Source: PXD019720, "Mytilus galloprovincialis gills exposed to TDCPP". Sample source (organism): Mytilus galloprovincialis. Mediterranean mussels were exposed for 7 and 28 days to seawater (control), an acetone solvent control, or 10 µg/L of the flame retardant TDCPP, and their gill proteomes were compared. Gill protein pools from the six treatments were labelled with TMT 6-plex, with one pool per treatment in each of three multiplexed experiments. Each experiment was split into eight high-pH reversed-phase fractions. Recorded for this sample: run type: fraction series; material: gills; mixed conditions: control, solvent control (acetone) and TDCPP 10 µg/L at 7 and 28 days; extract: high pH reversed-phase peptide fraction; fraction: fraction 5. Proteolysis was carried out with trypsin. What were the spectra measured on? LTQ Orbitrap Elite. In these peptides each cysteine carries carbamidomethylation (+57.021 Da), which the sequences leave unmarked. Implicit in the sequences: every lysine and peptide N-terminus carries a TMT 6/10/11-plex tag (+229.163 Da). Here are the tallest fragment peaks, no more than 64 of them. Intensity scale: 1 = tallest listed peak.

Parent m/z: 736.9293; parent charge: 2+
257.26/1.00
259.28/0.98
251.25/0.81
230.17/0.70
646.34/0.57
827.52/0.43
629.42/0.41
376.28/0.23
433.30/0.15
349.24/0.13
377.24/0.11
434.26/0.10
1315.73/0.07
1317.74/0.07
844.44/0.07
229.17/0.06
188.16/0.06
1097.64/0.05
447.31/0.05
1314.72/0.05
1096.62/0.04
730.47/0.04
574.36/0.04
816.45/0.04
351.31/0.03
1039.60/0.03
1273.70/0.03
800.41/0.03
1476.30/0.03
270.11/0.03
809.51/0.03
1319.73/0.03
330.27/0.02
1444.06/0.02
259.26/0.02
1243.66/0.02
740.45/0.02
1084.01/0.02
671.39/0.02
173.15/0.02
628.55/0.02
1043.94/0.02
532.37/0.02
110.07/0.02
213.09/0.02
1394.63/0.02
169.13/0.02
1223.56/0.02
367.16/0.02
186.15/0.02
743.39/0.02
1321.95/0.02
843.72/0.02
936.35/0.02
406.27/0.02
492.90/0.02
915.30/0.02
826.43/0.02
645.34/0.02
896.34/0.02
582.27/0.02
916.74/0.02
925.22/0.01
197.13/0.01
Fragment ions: cleaved tag = 230.17 | GPD internal = 270.11 | a(1)+ = 349.24 | GPDP internal = 367.16 | y(1)+ = 376.28 | b(1)+ = 377.24 | a(2)+ = 406.27 | y(2)+ = 433.30 | b(2)+ = 434.26 | y(3)+ = 532.37 | y(4)+ = 629.42 | b(4)+ = 646.34 | y(5)+ = 730.47 | b(5)+ = 743.39 | y(6)-H2O+ = 809.51 | a(6)+ = 816.45 | b(6)-H2O+ = 826.43 | y(6)+ = 827.52 | b(6)+ = 844.44 | y(8)+ = 1039.60 | y(9)+ = 1096.62
Assignment: FGPDPTPVGK (prob. 99%)
PTMs: only the fixed ones
Bonds covered: 8 of 9
Source protein: Protein phosphatase 1 regulatory subunit 32 (MGAL_10B083336, A0A8B6DUH0)
Position in protein: 378-387
Precursor neutral mass: 1471.844 Da
Order not fixed by the main ion series: P3-D4